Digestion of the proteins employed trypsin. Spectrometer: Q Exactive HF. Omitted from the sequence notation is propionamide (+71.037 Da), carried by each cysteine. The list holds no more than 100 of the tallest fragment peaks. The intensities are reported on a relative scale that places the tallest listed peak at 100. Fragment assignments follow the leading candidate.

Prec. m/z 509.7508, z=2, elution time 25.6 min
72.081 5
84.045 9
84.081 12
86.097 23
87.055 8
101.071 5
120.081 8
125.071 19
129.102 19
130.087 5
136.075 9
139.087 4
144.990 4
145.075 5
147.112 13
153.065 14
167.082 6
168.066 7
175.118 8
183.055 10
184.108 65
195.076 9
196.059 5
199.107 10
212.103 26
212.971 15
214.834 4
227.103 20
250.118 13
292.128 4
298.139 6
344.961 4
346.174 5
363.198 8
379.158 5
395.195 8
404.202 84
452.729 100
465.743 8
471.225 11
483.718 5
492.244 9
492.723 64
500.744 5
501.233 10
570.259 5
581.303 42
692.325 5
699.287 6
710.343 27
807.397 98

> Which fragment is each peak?
452.729 (y8^2), 807.397 (y7), 404.202 (y7^2), 184.108 (a2), 581.303 (y5), 710.343 (y6), 212.103 (b2), 227.103 (int. PE), 199.107 (int. PE-CO), 501.233 (precursor-NH3^2), 195.076 (b2-NH3), 84.045 (imm E-H2O), 175.118 (y1), 395.195 (y7-H2O^2), 120.081 (imm F), 363.198 (y3), 87.055 (a1), 298.139 (int. PEA), 500.744 (precursor-H2O^2), 346.174 (y3-NH3), 292.128 (b3-NH3)

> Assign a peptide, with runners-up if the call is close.
1) NPPEAFTSR (confidence 99%)

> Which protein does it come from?
Peroxisomal biosis factor 11 gamma (PEX11G, F1MTQ5), residues 157 to 165.